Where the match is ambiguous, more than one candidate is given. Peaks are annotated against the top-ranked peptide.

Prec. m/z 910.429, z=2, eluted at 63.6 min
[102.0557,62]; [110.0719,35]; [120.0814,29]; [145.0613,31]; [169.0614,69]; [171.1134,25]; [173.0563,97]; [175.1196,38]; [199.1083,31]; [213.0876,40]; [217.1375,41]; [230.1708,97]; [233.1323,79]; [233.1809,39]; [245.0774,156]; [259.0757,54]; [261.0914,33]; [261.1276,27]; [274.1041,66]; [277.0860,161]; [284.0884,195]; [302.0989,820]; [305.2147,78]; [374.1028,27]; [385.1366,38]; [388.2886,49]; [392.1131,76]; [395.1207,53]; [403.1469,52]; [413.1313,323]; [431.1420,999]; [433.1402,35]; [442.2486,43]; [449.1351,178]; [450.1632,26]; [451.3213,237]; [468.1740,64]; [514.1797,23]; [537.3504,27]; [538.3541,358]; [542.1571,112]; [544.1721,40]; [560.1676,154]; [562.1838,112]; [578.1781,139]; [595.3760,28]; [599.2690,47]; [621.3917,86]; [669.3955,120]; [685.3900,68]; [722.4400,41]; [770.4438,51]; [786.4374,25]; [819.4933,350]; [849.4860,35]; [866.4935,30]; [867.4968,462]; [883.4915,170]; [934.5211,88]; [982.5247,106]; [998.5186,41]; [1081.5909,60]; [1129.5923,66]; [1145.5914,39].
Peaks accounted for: 102.0557 = a1, 120.0814 = F immonium, 145.0613 = int. GD-CO, 169.0614 = b2-H2O, 171.1134 = int. PT-CO, 173.0563 = int. GD, 199.1083 = int. PT, 213.0876 = int. DP, 233.1323 = int. M[Oxidation]I-CO, 245.0774 = int. DE, 259.0757 = int. EM[Oxidation]-H2O, 261.1276 = int. M[Oxidation]I, 274.1041 = a3, 277.0860 = int. EM[Oxidation], 284.0884 = b3-H2O, 302.0989 = b3, 305.2147 = intact tag, 374.1028 = int. DEM[Oxidation]-H2O, 392.1131 = int. DEM[Oxidation], 403.1469 = a4, 413.1313 = b4-H2O, 431.1420 = b4, 449.1351 = int. GDEM[Oxidation], 451.3213 = y1, 514.1797 = b5-CH4SO, 538.3541 = y2, 560.1676 = b5-H2O, 578.1781 = b5, 669.3955 = y3, 770.4438 = y4, 849.4860 = y5-H2O, 867.4968 = y5, 982.5247 = y6, 1129.5923 = y7
Assignment: [Acetyl]-SGDEM[Oxidation]IFDPTMSK[TMTpro], 98%
Chemical formula: C71[13C]7H123N15[15N]2O28S2 | Calculated mass: 1818.8340 Da | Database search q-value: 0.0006 | From protein: Eukaryotic translation initiation factor 2 subunit 2 (Eif2s2, Q99L45) | Protein's organism: Mus musculus | Order not shown by the fragments: S1-D3

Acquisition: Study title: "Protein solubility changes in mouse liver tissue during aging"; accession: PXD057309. Sampled organism(s): Mus musculus. The sample: run type: fraction series; material: liver; fraction: 22. The protein sample was treated with trypsin for digestion. Fragmentation: HCD; instrument: Orbitrap Exploris 480.